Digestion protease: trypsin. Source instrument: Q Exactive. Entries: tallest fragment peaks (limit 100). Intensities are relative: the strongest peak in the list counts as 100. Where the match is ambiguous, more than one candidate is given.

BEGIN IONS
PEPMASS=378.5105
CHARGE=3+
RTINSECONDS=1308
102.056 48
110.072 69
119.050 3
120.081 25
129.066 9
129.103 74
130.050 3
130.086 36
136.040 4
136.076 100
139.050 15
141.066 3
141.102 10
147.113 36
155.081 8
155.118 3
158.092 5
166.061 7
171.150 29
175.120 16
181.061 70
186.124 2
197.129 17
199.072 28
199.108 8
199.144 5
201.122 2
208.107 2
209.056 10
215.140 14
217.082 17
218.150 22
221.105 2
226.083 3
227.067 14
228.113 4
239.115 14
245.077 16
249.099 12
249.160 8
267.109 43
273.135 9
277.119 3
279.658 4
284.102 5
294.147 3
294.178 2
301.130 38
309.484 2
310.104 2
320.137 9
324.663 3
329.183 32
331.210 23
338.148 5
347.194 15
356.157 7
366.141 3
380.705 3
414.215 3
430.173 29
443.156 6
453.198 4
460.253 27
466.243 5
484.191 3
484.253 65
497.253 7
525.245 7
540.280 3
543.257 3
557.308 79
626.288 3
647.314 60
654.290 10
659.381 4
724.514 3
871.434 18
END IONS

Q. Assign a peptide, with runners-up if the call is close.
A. {"EDELYHEAK": 0.99}

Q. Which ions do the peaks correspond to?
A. 102.056 [a1], 110.072 [imm(H)], 129.103 [y1-H2O], 130.086 [y1-NH3], 136.076 [imm(Y)], 147.113 [y1], 201.122 [y2-NH3], 217.082 [a2], 218.150 [y2], 227.067 [b2-H2O], 239.115 [int(HE-CO)], 245.077 [b2], 249.099 [int(HE-H2O)], 267.109 [int(HE)], 273.135 [int(YH-CO)], 301.130 [int(YH)], 320.137 [int(HEA-H2O)], 329.183 [y3-H2O], 338.148 [int(HEA)], 347.194 [y3], 380.705 [y6²⁺], 414.215 [int(LYH)], 430.173 [int(YHE)], 466.243 [y4-H2O], 484.253 [y4], 543.257 [int(ELYH)], 647.314 [y5], 871.434 [y7-H2O]

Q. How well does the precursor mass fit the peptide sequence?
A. By calculation the m/z is 378.5085, which means an error of +5.3 ppm.

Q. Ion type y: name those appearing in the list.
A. y1, y2, y3, y4, y5 and y6.

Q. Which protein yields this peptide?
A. Pyridoxal 5'-phosphate synthase subunit PdxS (pdxS, A0A0B7GZH6, Treponema phagedenis), residues 173 to 181.